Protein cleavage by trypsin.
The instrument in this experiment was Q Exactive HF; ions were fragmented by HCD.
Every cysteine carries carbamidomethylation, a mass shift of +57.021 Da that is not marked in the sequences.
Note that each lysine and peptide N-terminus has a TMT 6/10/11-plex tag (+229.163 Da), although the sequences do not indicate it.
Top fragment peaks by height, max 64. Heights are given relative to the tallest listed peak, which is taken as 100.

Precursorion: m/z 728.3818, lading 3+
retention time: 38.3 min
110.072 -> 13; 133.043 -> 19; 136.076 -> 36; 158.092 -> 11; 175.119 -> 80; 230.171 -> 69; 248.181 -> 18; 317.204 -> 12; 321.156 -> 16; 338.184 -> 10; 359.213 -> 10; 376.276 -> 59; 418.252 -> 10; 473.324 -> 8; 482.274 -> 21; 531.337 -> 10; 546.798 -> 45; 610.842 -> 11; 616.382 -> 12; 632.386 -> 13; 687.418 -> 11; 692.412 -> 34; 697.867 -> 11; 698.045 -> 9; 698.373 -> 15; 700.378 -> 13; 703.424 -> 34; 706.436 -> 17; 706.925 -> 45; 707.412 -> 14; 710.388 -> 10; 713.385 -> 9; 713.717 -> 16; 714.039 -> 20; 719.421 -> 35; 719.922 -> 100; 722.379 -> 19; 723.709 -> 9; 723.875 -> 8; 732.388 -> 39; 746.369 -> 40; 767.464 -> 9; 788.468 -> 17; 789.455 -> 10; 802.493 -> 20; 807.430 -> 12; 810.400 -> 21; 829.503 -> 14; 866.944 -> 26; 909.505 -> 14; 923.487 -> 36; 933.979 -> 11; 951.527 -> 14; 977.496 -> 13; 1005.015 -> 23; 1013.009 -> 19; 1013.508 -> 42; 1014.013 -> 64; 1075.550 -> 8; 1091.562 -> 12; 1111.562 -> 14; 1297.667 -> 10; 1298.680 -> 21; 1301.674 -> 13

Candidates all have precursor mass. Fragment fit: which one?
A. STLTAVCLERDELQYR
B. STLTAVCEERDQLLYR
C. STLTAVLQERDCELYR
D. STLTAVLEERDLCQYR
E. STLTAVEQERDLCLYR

Option: B; peptide: STLTAVCEERDQLLYR. Number of matched b and y ions: 11 for A, 19 for B, 12 for C, 11 for D and 12 for E.

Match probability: 0.99
What each peak is:
  133.043 imm C(cam)
  136.076 imm Y
  158.092 y(1)-NH3
  175.119 y(1)
  230.171 intact tag
  317.204 b(1)
  321.156 y(2)-NH3
  338.184 y(2)
  418.252 b(2)
  482.274 y(7) 2+
  531.337 b(3)
  546.798 y(8) 2+
  632.386 b(4)
  692.412 y(5)
  703.424 b(5)
  722.379 precursor-H2O 3+
  746.369 b(11) 2+
  802.493 b(6)
  807.430 y(6)
  810.400 b(12) 2+
  866.944 b(13) 2+
  923.487 b(14) 2+
  933.979 y(15) 2+
  1005.015 b(15) 2+
  1075.550 y(8)-NH3
  1091.562 b(8)